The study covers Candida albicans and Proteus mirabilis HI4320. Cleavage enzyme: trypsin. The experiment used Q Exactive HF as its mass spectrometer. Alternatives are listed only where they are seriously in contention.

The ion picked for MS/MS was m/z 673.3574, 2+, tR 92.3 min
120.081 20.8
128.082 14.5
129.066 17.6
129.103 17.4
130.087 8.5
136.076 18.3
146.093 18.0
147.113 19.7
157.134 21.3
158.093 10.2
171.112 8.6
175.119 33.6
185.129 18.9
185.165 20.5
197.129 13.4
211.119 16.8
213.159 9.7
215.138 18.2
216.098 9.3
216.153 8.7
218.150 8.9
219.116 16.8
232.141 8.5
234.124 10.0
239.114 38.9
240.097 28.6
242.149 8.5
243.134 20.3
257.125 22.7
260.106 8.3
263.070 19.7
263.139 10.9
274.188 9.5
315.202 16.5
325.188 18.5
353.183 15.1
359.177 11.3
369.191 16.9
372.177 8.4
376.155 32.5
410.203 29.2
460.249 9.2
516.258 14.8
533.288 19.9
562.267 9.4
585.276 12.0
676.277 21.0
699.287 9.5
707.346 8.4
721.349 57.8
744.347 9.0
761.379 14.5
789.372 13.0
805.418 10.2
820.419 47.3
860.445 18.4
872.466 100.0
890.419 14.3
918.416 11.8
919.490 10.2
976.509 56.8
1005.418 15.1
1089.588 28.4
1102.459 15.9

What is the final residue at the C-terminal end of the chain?
R (arginine).

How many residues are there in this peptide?
13 amino acid residues.

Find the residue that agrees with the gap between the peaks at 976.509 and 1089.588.
The gap comes to 113.079. The residue that fits is leucine or isoleucine (L/I), residue mass 113.084.

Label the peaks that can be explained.
158.093 = y1-NH3 | 175.119 = y1 | 232.141 = y2 | 239.114 = b2-H2O | 240.097 = b2-NH3 | 257.125 = b2 | 260.106 = GMA internal | 353.183 = b3-NH3 | 359.177 = VGMA internal | 410.203 = b4-NH3 | 460.249 = y9^2 | 516.258 = y5-NH3 | 533.288 = y5 | 721.349 = y7 | 820.419 = y8 | 919.490 = y9 | 976.509 = y10 | 1089.588 = y11

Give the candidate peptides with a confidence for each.
* QQIGVVGMAVMGR | 99%

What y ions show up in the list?
y1, y2, y5, y7, y8, y9, y10 and y11.

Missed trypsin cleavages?
No missed sites.

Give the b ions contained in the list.
b2.

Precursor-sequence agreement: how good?
The deviation from the calculated m/z of 673.3576 is -0.3 ppm.